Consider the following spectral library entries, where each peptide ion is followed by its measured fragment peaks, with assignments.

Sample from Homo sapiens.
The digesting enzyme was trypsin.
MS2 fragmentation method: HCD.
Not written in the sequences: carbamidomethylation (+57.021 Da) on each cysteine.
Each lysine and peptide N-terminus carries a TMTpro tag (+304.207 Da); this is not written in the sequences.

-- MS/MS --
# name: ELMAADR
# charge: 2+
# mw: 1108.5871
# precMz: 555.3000
m=110.071 i=32,
m=112.087 i=83 <R-NH3 immonium>,
m=115.086 i=42,
m=116.071 i=73,
m=157.108 i=22 <y1-H2O+>,
m=158.056 i=35,
m=158.092 i=125 <y1-NH3+>,
m=175.119 i=1000 <y1+>,
m=187.071 i=21 <internal AD>,
m=203.085 i=19 <internal MA>,
m=230.172 i=51,
m=233.180 i=22,
m=245.132 i=31 <internal LM>,
m=255.109 i=30,
m=258.108 i=21 <internal AAD>,
m=273.119 i=124 <y2-NH3+>,
m=290.145 i=42 <y2+>,
m=305.215 i=41 <whole tag>,
m=316.168 i=32 <internal LMA>,
m=344.156 i=59 <y3-NH3+>,
m=361.182 i=42 <y3+>,
m=387.205 i=21 <internal LMAA>,
m=389.148 i=20 <internal MAAD>,
m=392.248 i=56,
m=406.262 i=29 <a1+>,
m=415.193 i=40 <y4-NH3+>,
m=418.299 i=22,
m=432.219 i=62 <y4+>,
m=434.257 i=147 <b1+>,
m=451.321 i=23,
m=519.348 i=20 <a2+>,
m=527.315 i=29,
m=546.233 i=28 <y5-NH3+>,
m=547.341 i=235 <b2+>,
m=563.258 i=50 <y5+>,
m=650.386 i=25 <a3+>,
m=659.317 i=35 <y6-NH3+>,
m=676.343 i=240 <y6+>,
m=678.381 i=229 <b3+>,
m=749.417 i=154 <b4+>,
m=805.386 i=27,
m=820.453 i=44 <b5+>,
m=862.408 i=26,
m=877.422 i=32,
m=879.525 i=19,
m=880.430 i=71,
m=882.532 i=29,
m=930.437 i=33,
m=931.432 i=102,
m=934.441 i=52,
m=935.467 i=120,
m=936.446 i=90,
m=937.449 i=117,
m=947.459 i=162,
m=948.456 i=429,
m=949.455 i=520,
m=952.466 i=463,
m=953.469 i=486,
m=954.473 i=636,
m=976.449 i=24,
m=977.451 i=27,
m=978.457 i=32,
m=979.454 i=33,
m=981.466 i=39
Match confidence: 0.99

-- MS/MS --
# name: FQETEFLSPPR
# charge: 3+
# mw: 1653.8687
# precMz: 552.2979
m=110.071 i=262,
m=112.087 i=30 <R-NH3 immonium>,
m=120.081 i=1000 <F immonium>,
m=157.097 i=85 <internal SP-CO>,
m=167.081 i=57 <internal SP-H2O>,
m=175.119 i=223 <y1+>,
m=185.092 i=123 <internal SP>,
m=185.116 i=65 <y3++>,
m=195.076 i=79,
m=201.123 i=36 <internal LS>,
m=203.102 i=46 <internal ET-CO>,
m=212.139 i=68,
m=213.087 i=129 <internal ET-H2O>,
m=230.171 i=38,
m=231.097 i=91 <internal ET>,
m=233.165 i=89 <internal FL-CO>,
m=241.082 i=102,
m=249.123 i=34,
m=255.145 i=107 <y2-NH3+>,
m=261.159 i=36 <internal FL>,
m=264.134 i=33,
m=272.171 i=116 <y2+>,
m=290.675 i=62,
m=305.215 i=105 <whole tag>,
m=306.108 i=35,
m=309.192 i=57,
m=324.119 i=57,
m=351.213 i=32 <y3-H2O+>,
m=352.198 i=295 <y3-NH3+>,
m=355.197 i=40,
m=369.224 i=433 <y3+>,
m=388.203 i=36,
m=396.715 i=92,
m=405.720 i=34,
m=413.741 i=31,
m=421.220 i=31,
m=424.289 i=108 <a1+>,
m=426.246 i=48,
m=439.228 i=57 <y4-NH3+>,
m=447.238 i=53,
m=451.321 i=31,
m=452.284 i=659 <b1+>,
m=456.256 i=875 <y4+>,
m=461.236 i=50,
m=469.310 i=176,
m=569.339 i=474 <y5+>,
m=576.331 i=90,
m=580.342 i=486 <b2+>,
m=681.390 i=94 <a3+>,
m=689.416 i=182,
m=709.384 i=396 <b3+>,
m=716.407 i=490 <y6+>,
m=766.403 i=32,
m=782.438 i=29 <a4+>,
m=792.421 i=191 <b4-H2O+>,
m=810.431 i=167 <b4+>,
m=827.439 i=63 <y7-H2O+>,
m=845.450 i=199 <y7+>,
m=911.480 i=76 <a5+>,
m=921.463 i=71 <b5-H2O+>,
m=939.474 i=422 <b5+>,
m=946.495 i=74 <y8+>,
m=1058.547 i=38 <a6+>,
m=1086.543 i=68 <b6+>
Match confidence: 0.99

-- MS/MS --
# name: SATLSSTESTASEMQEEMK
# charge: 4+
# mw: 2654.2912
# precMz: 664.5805
m=120.081 i=228,
m=153.066 i=54,
m=167.081 i=123,
m=171.076 i=139 <internal ST-H2O>,
m=189.087 i=77 <internal ST>,
m=195.076 i=52,
m=199.071 i=96 <internal ES-H2O>,
m=213.087 i=92 <internal TE-H2O>,
m=217.082 i=115 <internal ES>,
m=231.097 i=108 <internal TE>,
m=233.180 i=58,
m=240.098 i=108 <internal QE-H2O>,
m=241.082 i=154,
m=242.113 i=86,
m=243.080 i=62,
m=258.108 i=129 <internal QE>,
m=260.105 i=114 <internal MQ>,
m=270.108 i=63,
m=300.119 i=90,
m=305.215 i=99 <whole tag>,
m=330.207 i=161,
m=339.211 i=58,
m=369.140 i=70 <internal QEE-H2O>,
m=373.723 i=90,
m=382.728 i=170,
m=387.150 i=66 <internal QEE>,
m=388.289 i=75,
m=392.248 i=81 <b1+>,
m=408.233 i=63,
m=440.178 i=56,
m=451.321 i=1000 <y1+>,
m=458.757 i=160,
m=461.304 i=78,
m=463.284 i=165 <b2+>,
m=467.763 i=108,
m=523.278 i=90,
m=532.284 i=96,
m=546.321 i=307 <b3-H2O+>,
m=564.332 i=720 <b3+>,
m=574.388 i=79,
m=582.361 i=670 <y2+>,
m=608.314 i=73,
m=649.422 i=68 <a4+>,
m=659.406 i=73 <b4-H2O+>,
m=666.410 i=85,
m=677.416 i=571 <b4+>,
m=693.392 i=87 <y3-H2O+>,
m=703.430 i=105,
m=711.404 i=361 <y3+>,
m=746.438 i=162 <b5-H2O+>,
m=763.438 i=61,
m=764.448 i=426 <b5+>,
m=786.468 i=55,
m=804.484 i=84,
m=822.434 i=66 <y4-H2O+>,
m=833.470 i=199 <b6-H2O+>,
m=840.446 i=312 <y4+>,
m=851.481 i=134 <b6+>,
m=934.520 i=99 <b7-H2O+>,
m=951.472 i=75 <y5-NH3+>,
m=952.521 i=68 <b7+>,
m=968.505 i=80 <y5+>,
m=1081.571 i=104 <b8+>,
m=1099.543 i=60 <y6+>
Match confidence: 0.99

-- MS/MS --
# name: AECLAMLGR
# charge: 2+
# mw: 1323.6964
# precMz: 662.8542
m=110.071 i=64,
m=112.087 i=74 <R-NH3 immonium>,
m=115.086 i=29,
m=116.070 i=41,
m=120.080 i=28,
m=158.092 i=117 <y1-NH3+>,
m=175.119 i=331 <y1+>,
m=207.643 i=44,
m=215.113 i=91 <y2-NH3+>,
m=217.136 i=39,
m=221.641 i=42,
m=230.171 i=81,
m=232.140 i=90 <y2+>,
m=233.180 i=40,
m=290.080 i=34,
m=305.214 i=68 <whole tag>,
m=328.198 i=66 <y3-NH3+>,
m=333.166 i=49,
m=344.203 i=33,
m=345.158 i=83 <internal CLA>,
m=345.224 i=57 <y3+>,
m=348.257 i=49 <a1+>,
m=376.252 i=101 <b1+>,
m=389.709 i=61,
m=425.227 i=41,
m=474.201 i=51 <internal ECLA>,
m=476.264 i=64 <y4+>,
m=505.294 i=86 <b2+>,
m=547.300 i=90 <y5+>,
m=574.316 i=49,
m=589.279 i=28,
m=660.383 i=64 <y6+>,
m=665.324 i=249 <b3+>,
m=750.419 i=33,
m=778.409 i=157 <b4+>,
m=803.391 i=33 <y7-NH3+>,
m=820.417 i=226 <y7+>,
m=849.445 i=347 <b5+>,
m=949.455 i=103 <y8+>,
m=980.485 i=134 <b6+>,
m=1020.493 i=52,
m=1073.557 i=30,
m=1077.518 i=34,
m=1092.524 i=52,
m=1093.536 i=56,
m=1095.536 i=109,
m=1145.545 i=51,
m=1146.539 i=149,
m=1147.539 i=154,
m=1149.551 i=83,
m=1150.550 i=118,
m=1151.554 i=121,
m=1152.555 i=141,
m=1162.566 i=254,
m=1163.564 i=803,
m=1164.564 i=1000,
m=1167.574 i=667,
m=1168.577 i=776,
m=1169.581 i=849,
m=1191.552 i=50,
m=1193.560 i=48,
m=1194.562 i=52,
m=1195.571 i=62,
m=1196.570 i=62
Match confidence: 0.99

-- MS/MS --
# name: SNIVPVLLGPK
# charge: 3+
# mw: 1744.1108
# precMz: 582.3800
m=110.071 i=105,
m=120.081 i=293,
m=159.091 i=46,
m=164.109 i=28,
m=169.133 i=383 <internal VP-CO>,
m=171.113 i=28 <internal LG>,
m=172.238 i=28,
m=197.128 i=462 <internal VP>,
m=199.179 i=30,
m=203.756 i=26,
m=227.744 i=71,
m=227.759 i=58,
m=230.172 i=47,
m=245.130 i=29,
m=260.312 i=30,
m=274.691 i=254 <y2++>,
m=303.201 i=52 <y3++>,
m=305.213 i=55 <whole tag>,
m=310.192 i=50,
m=310.212 i=173 <internal IVP>,
m=322.739 i=30,
m=339.239 i=33,
m=343.175 i=29,
m=359.725 i=116,
m=388.288 i=77,
m=392.249 i=85 <b1+>,
m=408.253 i=175,
m=418.299 i=89,
m=451.321 i=585 <y1+>,
m=467.317 i=41,
m=488.272 i=33,
m=506.291 i=357 <b2+>,
m=508.340 i=182,
m=546.359 i=58,
m=548.302 i=109,
m=548.374 i=532 <y2+>,
m=550.390 i=55,
m=591.378 i=159 <a3+>,
m=605.395 i=581 <y3+>,
m=606.309 i=36,
m=618.375 i=43,
m=619.373 i=1000 <b3+>,
m=625.464 i=30,
m=632.416 i=49,
m=645.352 i=39,
m=664.432 i=47,
m=675.402 i=91,
m=690.447 i=68 <a4+>,
m=717.447 i=69,
m=718.439 i=922 <b4+>,
m=764.423 i=57,
m=792.423 i=176,
m=831.559 i=33 <y5+>,
m=891.499 i=53,
m=914.557 i=162 <b6+>,
m=958.527 i=57,
m=1027.667 i=39,
m=1028.654 i=39,
m=1433.036 i=31
Match confidence: 0.99